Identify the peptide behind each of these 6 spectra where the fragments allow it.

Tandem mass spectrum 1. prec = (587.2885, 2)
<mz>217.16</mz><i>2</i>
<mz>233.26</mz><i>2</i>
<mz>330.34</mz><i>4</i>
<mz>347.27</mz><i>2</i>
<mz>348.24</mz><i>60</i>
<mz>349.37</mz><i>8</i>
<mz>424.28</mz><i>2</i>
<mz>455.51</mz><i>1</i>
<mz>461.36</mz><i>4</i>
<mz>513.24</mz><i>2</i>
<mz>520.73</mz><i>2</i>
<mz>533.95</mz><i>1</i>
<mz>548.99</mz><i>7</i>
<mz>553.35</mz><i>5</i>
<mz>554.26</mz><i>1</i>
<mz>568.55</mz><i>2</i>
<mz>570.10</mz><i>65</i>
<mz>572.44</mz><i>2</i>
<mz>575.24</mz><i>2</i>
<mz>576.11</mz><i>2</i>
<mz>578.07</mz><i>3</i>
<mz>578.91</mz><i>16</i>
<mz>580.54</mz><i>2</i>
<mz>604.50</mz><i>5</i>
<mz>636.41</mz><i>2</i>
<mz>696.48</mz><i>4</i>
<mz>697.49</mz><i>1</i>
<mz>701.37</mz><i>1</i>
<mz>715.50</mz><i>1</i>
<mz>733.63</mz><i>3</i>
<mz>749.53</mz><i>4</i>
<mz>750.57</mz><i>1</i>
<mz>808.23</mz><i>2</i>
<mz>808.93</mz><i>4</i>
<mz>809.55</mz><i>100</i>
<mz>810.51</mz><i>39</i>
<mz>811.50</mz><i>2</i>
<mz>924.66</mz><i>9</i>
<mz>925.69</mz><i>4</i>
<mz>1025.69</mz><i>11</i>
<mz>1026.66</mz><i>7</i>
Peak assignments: none made
Candidate: not identified
Observed mass: 1172.562 Da

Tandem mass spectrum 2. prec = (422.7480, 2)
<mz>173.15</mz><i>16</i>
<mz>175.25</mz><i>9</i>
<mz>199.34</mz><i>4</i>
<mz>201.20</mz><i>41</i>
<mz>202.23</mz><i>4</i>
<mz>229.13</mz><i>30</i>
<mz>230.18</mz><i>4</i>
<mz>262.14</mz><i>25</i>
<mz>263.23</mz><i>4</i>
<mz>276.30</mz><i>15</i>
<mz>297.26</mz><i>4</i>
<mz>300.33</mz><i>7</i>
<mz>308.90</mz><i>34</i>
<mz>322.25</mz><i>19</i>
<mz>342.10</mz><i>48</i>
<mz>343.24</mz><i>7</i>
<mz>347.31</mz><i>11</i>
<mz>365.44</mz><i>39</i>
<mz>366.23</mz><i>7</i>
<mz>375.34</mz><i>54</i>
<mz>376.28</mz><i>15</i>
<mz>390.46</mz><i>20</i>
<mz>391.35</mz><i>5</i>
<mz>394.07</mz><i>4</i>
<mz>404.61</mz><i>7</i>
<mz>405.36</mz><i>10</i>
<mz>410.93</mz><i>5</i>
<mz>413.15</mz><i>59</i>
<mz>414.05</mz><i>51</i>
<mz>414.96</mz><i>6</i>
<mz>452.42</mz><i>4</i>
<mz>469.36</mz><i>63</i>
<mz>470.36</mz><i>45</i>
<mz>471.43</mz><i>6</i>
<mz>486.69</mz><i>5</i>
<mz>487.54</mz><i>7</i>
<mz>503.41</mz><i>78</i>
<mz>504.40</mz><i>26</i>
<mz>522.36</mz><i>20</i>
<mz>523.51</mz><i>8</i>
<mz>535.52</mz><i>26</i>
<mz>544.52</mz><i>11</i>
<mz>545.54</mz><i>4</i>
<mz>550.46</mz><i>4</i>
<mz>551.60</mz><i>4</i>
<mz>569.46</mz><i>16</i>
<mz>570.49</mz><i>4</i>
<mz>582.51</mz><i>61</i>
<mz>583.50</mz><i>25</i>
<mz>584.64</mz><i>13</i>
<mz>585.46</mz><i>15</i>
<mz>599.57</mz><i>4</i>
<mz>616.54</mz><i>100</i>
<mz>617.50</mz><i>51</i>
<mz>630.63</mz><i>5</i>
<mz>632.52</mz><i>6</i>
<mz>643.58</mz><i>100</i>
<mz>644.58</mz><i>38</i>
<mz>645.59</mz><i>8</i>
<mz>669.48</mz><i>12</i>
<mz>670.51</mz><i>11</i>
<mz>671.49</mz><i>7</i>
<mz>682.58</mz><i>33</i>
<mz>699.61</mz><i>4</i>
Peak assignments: 175.25 = y1 +R; 276.30 = y2 +T; 375.34 = y3 +V; 503.41 = y4 +Q; 616.54 = y5 +L; 308.90 = y5++; 365.44 = y6++ +L; 229.13 = b2 +DL; 569.46 = b5 +LQV; 670.51 = b6 +T; 452.42 = b4-H2O; 201.20 = a2; 376.28 = y3 isotope; 504.40 = y4 isotope; 570.49 = b5 isotope; 617.50 = y5 isotope
Candidate: DLLQVTR, probability 0.90
Elemental formula: C36H65N11O12 | Monoisotopic mass: 843.4814 Da | Precursor mass error: +0.0 ppm | Bonds covered: 6 of 6 | Observed mass: 843.481 Da

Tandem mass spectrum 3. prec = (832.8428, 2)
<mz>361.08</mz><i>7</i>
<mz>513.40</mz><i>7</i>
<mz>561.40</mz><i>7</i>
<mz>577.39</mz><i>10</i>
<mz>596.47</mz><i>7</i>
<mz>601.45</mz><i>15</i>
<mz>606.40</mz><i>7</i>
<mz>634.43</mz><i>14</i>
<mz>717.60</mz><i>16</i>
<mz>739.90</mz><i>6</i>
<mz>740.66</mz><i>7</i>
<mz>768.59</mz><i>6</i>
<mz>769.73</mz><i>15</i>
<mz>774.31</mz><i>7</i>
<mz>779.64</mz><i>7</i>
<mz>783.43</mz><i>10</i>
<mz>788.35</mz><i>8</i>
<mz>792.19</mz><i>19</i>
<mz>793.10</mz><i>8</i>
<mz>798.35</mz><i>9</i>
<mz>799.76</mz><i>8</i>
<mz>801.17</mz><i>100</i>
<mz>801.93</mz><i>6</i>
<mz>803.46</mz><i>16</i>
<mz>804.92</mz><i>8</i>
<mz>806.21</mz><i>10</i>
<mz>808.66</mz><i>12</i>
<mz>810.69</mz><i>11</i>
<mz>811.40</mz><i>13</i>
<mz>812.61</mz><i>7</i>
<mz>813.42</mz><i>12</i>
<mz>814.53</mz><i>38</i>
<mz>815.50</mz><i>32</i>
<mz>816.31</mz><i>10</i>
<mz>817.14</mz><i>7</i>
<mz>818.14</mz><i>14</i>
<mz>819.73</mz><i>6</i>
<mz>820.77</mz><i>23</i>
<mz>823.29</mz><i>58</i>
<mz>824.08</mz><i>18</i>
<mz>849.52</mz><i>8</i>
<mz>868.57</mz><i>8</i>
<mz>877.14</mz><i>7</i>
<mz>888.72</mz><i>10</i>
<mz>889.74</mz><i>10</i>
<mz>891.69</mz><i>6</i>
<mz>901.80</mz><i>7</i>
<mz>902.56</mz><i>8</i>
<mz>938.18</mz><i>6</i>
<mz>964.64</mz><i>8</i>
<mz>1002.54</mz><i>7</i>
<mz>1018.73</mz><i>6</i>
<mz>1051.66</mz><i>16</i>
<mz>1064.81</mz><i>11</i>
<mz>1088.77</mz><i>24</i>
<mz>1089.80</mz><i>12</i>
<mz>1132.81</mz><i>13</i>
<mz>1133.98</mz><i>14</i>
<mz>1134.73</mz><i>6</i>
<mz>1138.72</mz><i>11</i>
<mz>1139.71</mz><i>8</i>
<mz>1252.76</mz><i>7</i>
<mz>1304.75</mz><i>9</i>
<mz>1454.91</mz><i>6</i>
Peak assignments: 577.39 = y4; 634.43 = y5 +G; 849.52 = y7 +SQ; 964.64 = y8 +D; 1051.66 = y9 +S; 1138.72 = y10 +S; 1252.76 = y11 +N; 739.90 = y13++ +PE; 768.59 = y14++ +G; 1088.77 = b11; 1304.75 = b13 +TD; 596.47 = b6-H2O; 798.35 = b8-H2O; 1089.80 = b11 isotope; 1139.71 = y10 isotope
Candidate: EGPENSSDSQGTDWR, probability 0.99
Elemental formula: C66H97N21O30 | Monoisotopic mass: 1663.6710 Da | Precursor mass error: +0.0 ppm | Bonds covered: 10 of 14 | Observed mass: 1663.671 Da

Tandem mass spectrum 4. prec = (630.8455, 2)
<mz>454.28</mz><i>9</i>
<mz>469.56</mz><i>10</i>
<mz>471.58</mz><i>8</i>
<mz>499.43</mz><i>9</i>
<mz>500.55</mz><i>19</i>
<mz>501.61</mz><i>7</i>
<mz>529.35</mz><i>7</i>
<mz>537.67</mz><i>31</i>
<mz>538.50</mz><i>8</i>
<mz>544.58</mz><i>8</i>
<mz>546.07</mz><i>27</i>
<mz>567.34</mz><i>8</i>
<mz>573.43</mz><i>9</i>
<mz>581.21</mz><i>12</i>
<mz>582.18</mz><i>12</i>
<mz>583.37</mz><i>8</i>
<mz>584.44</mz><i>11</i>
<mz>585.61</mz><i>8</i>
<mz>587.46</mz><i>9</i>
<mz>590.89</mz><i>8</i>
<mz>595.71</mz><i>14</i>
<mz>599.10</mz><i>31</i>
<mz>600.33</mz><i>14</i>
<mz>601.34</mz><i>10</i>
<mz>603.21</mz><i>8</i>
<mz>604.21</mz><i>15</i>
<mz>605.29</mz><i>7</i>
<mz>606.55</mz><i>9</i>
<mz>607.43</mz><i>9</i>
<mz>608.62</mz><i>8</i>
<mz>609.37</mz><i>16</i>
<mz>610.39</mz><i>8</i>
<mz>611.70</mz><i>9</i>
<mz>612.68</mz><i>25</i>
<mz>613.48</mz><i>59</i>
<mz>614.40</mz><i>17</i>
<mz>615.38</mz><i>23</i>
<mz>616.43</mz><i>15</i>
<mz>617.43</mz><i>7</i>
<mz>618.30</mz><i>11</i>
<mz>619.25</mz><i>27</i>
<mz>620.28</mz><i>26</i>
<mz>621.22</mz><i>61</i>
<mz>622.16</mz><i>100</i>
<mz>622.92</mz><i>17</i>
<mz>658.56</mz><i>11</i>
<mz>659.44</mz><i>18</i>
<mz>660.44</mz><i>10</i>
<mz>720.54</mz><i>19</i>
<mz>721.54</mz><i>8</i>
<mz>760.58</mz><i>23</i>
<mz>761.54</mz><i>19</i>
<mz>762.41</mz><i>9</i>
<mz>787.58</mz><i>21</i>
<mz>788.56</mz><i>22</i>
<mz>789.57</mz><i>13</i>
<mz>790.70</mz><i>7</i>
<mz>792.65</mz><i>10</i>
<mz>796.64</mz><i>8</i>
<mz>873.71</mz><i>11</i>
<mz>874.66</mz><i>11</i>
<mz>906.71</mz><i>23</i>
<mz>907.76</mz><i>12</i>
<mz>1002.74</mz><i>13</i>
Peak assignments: 720.54 = y7; 622.16 = precursor-H2O++; 721.54 = y7 isotope
Candidate: VAALWNHPAGPK, probability 0.45; other, probability 0.55
Observed mass: 1259.676 Da

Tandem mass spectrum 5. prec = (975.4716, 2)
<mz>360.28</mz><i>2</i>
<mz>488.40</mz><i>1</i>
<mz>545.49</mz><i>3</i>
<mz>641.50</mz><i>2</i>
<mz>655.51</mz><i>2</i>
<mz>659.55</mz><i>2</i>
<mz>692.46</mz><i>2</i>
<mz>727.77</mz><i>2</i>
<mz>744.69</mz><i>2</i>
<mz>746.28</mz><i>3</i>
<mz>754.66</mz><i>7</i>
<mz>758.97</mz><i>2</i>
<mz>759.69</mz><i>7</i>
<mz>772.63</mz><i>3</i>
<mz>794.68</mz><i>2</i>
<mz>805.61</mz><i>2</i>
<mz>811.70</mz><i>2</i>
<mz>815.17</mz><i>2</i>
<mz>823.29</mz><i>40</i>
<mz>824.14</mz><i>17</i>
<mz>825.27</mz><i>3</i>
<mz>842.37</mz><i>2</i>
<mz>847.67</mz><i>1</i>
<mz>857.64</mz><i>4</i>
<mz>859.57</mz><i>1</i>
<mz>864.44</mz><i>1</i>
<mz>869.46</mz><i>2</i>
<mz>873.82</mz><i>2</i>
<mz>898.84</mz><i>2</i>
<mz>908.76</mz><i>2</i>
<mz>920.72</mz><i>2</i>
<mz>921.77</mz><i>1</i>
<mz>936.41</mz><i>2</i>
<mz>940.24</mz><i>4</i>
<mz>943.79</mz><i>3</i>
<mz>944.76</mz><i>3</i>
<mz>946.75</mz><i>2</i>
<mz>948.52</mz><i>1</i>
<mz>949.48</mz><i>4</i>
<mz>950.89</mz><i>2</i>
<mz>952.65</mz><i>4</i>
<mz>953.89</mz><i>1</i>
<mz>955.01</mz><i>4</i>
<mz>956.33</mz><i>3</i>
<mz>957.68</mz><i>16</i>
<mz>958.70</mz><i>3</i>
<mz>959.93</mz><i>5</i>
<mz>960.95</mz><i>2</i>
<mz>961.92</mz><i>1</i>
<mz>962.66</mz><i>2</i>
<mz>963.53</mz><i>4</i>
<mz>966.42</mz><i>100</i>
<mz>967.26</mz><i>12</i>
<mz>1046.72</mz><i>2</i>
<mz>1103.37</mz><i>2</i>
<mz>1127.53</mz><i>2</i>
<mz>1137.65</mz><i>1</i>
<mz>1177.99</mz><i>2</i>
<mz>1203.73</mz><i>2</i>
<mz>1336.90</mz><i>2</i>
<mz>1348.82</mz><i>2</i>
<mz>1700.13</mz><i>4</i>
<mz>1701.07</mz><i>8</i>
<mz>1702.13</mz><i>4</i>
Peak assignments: none made
Candidate: unidentified
Observed mass: 1948.929 Da

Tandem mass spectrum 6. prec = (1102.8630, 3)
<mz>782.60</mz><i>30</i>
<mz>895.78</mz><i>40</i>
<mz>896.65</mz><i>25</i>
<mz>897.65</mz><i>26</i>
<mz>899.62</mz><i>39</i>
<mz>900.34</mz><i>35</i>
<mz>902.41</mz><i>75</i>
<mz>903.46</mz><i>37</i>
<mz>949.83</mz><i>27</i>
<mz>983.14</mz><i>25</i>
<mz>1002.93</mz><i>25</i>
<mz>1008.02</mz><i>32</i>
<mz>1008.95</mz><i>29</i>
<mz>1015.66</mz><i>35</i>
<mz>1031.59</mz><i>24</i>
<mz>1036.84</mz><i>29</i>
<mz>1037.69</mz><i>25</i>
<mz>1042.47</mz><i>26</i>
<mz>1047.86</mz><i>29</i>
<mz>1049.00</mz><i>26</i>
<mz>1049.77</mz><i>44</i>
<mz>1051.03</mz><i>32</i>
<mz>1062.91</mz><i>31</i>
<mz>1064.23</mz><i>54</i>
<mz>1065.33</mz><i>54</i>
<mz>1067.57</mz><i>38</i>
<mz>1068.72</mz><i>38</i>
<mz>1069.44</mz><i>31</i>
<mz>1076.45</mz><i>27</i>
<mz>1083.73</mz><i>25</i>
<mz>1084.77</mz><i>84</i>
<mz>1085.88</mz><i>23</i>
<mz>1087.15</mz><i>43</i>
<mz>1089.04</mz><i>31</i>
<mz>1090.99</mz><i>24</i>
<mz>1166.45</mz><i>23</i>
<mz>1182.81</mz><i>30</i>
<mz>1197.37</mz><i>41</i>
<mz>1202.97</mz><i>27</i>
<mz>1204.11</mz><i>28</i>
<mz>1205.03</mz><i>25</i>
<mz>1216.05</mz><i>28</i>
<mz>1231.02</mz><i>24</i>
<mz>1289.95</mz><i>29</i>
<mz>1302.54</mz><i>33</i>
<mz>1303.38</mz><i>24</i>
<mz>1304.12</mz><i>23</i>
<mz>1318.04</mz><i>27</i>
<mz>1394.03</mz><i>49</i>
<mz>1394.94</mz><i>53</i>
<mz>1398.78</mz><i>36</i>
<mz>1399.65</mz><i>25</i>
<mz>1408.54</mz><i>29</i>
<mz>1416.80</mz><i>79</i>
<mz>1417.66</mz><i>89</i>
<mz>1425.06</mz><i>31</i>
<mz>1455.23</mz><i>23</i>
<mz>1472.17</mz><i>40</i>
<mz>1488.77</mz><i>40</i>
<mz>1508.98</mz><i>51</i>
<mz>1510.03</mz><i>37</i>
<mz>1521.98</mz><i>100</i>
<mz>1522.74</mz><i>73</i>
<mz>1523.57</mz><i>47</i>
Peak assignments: none made
Candidate: unknown
Observed mass: 3305.567 Da

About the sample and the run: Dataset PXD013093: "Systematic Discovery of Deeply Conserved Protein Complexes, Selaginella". The sample originates from Selaginella moellendorffii. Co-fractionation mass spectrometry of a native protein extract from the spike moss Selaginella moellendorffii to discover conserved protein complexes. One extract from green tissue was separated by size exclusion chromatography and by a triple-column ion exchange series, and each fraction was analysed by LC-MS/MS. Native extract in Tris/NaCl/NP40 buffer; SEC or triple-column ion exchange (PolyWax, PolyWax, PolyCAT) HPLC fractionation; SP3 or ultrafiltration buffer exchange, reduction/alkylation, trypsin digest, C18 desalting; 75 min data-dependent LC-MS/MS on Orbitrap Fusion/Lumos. Digested with trypsin. Note that the instrument was Orbitrap Fusion Lumos. Fragment masses are of low resolution, good to about 0.5 m/z.